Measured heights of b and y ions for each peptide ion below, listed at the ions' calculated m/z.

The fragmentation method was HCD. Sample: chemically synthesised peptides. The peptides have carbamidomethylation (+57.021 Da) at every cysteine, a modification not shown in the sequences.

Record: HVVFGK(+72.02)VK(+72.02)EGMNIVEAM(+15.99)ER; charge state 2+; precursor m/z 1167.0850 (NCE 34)
175.119 15 y1
237.135 100 b2
304.162 7 y2
336.203 41 b3
451.197 2 y3
483.271 14 b4
522.234 8 y4
540.293 6 b5
613.332 3 b10(2+)
651.277 5 y5
740.409 32 b6
750.345 3 y6
792.416 2 b13(2+)
839.477 19 b7
977.472 2 y8
1039.594 11 b8
1108.513 3 y9
1165.534 14 y10
1168.636 8 b9
1225.658 2 b10
1294.577 12 y11
1494.693 13 y12
1583.825 2 b13
1593.761 10 y13
1793.877 2 y14
1850.899 6 y15
1997.967 5 y16

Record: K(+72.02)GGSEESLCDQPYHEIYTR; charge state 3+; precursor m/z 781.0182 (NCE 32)
175.119 100 y1
258.145 73 b2
276.167 18 y2
315.166 65 b3
402.198 4 b4
409.711 17 y6(2+)
439.230 9 y3
531.241 7 b5
539.769 27 y8(2+)
552.314 28 y4
603.799 9 y9(2+)
632.262 7 b11(2+)
661.312 20 y10(2+)
681.357 35 y5
747.316 6 b7
818.416 42 y6
860.400 5 b8
951.912 11 b16(2+)
981.479 5 y7
1020.430 2 b9
1042.455 14 y17(2+)
1070.966 36 y18(2+)
1078.532 90 y8
1135.457 7 b10
1206.590 13 y9
1321.617 14 y10

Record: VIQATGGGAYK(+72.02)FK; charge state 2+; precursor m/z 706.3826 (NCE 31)
147.113 46 y1
213.160 55 b2
294.181 36 y2
341.218 60 b3
412.255 12 b4
494.297 44 y3
513.303 11 b5
536.277 1 y10(2+)
570.325 1 b6
600.306 6 y11(2+)
627.346 3 b7
657.361 45 y4
728.398 10 y5
755.405 1 b9
785.419 23 y6
842.441 27 y7
899.462 100 y8
918.468 1 b10
1000.510 69 y9
1071.547 67 y10
1118.584 5 b11
1199.605 23 y11